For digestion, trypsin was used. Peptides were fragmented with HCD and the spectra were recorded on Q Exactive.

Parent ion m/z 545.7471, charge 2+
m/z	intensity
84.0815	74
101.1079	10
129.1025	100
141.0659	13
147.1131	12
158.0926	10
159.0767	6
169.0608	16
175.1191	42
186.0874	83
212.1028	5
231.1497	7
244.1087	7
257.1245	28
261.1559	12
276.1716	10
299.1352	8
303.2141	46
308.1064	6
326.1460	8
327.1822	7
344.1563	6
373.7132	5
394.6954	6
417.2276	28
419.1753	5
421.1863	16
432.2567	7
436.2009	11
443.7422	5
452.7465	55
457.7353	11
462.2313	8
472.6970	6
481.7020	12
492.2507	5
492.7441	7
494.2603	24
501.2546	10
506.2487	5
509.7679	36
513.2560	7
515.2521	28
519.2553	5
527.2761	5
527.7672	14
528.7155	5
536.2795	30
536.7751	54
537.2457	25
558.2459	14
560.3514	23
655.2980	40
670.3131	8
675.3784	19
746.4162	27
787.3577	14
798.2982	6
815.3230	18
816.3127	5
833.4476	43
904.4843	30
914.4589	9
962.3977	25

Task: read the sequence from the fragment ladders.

The neutral mass is 1089.480 Da for the 2+ precursor at m/z 545.7471.

Stepping through the y ions from the C-terminus, beginning from water plus a proton (19.018):
y1 147.1131: +128.0953 = K
y2 261.1559: +114.0428 = N
y3 421.1863: +160.0304 = C(+57.02)
y4 558.2459: +137.0596 = H
y5 655.2980: +97.0521 = P
y6 815.3230: +160.0250 = C(+57.02)
y7 962.3977: +147.0747 = F
Step from the last y ion to MH+: 128.09 = K

Here is the b series, read from the N-terminus and starting from a proton (1.007):
b2 276.1716: +275.1643 = a gap (could be F + K, in either order)
b3 436.2009: +160.0293 = C(+57.02)
b5 670.3131: +234.1122 = a gap (could be A + Y, or F + S, or H + P, in either order)
From the last b ion to the whole peptide (MH+ - H2O): 402.16 = unidentified residues

Peptide match KFC[+57.0215]PHC[+57.0215]NK; calc. mass 1089.485 Da.

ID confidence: highly likely, 90%
Peak annotations:
* 129.10 = y1-H2O+
* 84.08 = K-NH3 immonium
* 655.30 = y5+
* 962.40 = y7+
* 815.32 = y6+
* 421.19 = y3+
* 558.25 = y4+
* 261.16 = y2+
* 147.11 = y1+
* 481.70 = y7++
* 436.20 = b3+
* 101.11 = a1+
* 276.17 = b2+
* 670.31 = b5+
* 472.70 = b7++
* 798.30 = y6-NH3+
* 419.18 = b3-NH3+